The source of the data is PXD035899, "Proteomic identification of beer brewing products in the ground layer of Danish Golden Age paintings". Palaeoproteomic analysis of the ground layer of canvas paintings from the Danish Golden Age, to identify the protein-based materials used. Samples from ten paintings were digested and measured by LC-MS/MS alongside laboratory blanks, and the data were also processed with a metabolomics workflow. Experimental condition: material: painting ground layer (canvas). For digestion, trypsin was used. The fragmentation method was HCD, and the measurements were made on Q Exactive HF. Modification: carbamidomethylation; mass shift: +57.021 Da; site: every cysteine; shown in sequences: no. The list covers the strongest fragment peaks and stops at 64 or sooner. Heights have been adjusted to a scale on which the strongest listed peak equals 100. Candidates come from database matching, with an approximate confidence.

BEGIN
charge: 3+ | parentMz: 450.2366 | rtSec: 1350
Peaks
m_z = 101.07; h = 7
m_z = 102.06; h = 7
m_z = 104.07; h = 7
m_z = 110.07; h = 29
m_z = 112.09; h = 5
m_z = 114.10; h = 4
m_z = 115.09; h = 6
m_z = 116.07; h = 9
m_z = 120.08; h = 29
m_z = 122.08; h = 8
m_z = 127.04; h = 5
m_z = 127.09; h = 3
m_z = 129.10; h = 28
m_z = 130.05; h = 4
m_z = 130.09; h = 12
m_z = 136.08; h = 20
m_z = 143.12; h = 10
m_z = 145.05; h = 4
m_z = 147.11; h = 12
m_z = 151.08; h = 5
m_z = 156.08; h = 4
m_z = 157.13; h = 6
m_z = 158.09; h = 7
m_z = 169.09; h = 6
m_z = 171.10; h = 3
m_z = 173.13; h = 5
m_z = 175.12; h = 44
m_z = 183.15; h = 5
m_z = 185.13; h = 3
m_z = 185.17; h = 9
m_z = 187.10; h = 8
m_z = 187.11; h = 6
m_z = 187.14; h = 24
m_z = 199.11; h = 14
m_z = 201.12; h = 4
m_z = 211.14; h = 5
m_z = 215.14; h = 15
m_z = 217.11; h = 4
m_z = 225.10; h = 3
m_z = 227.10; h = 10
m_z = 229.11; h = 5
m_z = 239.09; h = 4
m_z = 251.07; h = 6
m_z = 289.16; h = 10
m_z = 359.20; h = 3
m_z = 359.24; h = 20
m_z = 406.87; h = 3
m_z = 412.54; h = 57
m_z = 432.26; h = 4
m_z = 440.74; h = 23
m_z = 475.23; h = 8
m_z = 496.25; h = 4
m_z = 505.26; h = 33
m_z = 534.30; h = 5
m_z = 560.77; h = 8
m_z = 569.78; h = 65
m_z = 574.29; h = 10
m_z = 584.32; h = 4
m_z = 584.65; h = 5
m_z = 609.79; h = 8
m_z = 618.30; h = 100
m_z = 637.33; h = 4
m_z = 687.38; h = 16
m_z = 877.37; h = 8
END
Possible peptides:
1) IPEQ(+0.98)SRYDAIR: 99%
Modifications: deamidation on Q4
Chemical formula: C58H93N17O20
Calculated mass: 1347.6783 Da
Mass error: +7.2 ppm
Intensity explained: 55%
Cleavages seen: 7 of 10
Precursor neutral mass: 1347.688 Da
Residues the ladder does not order: S5-R6, Y7-D8, A9-I10
Fragment annotation:
102.06 → immonium E
112.09 → immonium R-NH3
136.08 → immonium Y
157.13 → internal AI-CO
158.09 → y1-NH3
175.12 → y1
183.15 → a2
185.13 → internal AI
199.11 → internal PE-CO
211.14 → b2
227.10 → internal PE
359.24 → y3
412.54 → y10+++
440.74 → y7++
496.25 → y8-H2O++
505.26 → y8++
560.77 → y9-H2O++
569.78 → y9++
609.79 → y10-NH3++
618.30 → y10++
637.33 → y5